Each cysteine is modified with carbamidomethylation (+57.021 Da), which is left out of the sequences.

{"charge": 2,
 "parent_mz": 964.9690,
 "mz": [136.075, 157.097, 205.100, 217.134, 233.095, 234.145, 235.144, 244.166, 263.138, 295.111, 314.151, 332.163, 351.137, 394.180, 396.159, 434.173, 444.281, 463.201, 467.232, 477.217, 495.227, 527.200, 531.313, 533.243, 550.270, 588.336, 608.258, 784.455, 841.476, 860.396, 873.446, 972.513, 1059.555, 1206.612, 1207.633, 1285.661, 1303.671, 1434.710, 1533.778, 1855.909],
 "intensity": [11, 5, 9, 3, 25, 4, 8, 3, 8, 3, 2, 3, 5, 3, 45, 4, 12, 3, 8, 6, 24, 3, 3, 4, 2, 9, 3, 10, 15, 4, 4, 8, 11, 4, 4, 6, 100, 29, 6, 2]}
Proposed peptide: TMYVMPFSMGPVGSPISK, secure, 99%
Elemental formula: C87H137N19O24S3
Explained intensity: 91%
Cleavages seen: 13 of 17
Residues the ladder does not order: T1-M2, P11-V12, P15-I16, S17-K18
Peak identities:
immonium Y: 136.08
int. VG: 157.10
a2: 205.10
b2: 233.10
y2: 234.15
int. YV-CO: 235.14
int. YV: 263.14
int. MY: 295.11
int. PFS-H2O: 314.15
int. PFS: 332.16
int. MYV: 394.18
b3: 396.16
y4: 444.28
int. MPFS: 463.20
a4: 467.23
b4-H2O: 477.22
b4: 495.23
y5: 531.31
y6: 588.34
b5-H2O: 608.26
y8: 784.46
y9: 841.48
y10: 972.51
y11: 1059.56
y12: 1206.61
y13-H2O: 1285.66
y13: 1303.67
y14: 1434.71
y15: 1533.78

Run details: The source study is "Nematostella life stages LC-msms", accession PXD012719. The sample analysed here came from Nematostella vectensis. The proteins underwent trypsin digestion. The data come from Q Exactive. Fragment peaks have been charge-reduced to 1+ wherever their charge could be determined.